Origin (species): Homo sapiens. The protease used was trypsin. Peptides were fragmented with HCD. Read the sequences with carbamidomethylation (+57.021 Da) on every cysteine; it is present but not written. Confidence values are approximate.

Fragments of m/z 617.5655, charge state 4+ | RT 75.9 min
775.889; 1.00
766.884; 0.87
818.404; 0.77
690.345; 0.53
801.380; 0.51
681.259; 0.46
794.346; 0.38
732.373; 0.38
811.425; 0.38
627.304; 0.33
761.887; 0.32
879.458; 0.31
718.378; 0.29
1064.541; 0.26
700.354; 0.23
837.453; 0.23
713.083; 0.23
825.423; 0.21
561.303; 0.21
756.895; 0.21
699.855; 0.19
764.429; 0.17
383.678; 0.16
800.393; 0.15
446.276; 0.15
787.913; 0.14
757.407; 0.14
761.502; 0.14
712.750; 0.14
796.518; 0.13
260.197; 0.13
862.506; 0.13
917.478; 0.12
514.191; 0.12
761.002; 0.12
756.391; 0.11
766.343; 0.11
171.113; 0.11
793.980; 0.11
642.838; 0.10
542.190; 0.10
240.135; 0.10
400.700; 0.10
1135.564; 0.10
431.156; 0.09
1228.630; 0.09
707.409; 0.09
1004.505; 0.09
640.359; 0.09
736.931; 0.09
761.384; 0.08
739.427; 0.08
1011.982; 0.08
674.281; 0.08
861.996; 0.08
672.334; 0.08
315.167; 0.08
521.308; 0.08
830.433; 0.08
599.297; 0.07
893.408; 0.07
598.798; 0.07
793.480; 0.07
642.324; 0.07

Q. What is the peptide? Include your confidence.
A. CRFCGLVFRGPLSVQEDWIK, 99%

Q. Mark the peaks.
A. y2 at 260.197, y3 at 446.276, y4 at 561.303, y5 at 690.345, y6 at 818.404, y7 at 917.478, y8 at 1004.505, y13++ at 787.913, y14++ at 837.453, b5 at 681.259, b6 at 794.346, b7 at 893.408, b9++ at 598.798, b10++ at 627.304, b12++ at 732.373, b13++ at 775.889, b14++ at 825.423, y5-H2O at 672.334, y6-H2O at 800.393, y6-NH3 at 801.380, y6-H2O++ at 400.700, b13-H2O++ at 766.884, a6 at 766.343, internal GL at 171.113, internal SVQ at 315.167, internal EDW at 431.156, b9++ isotope at 599.297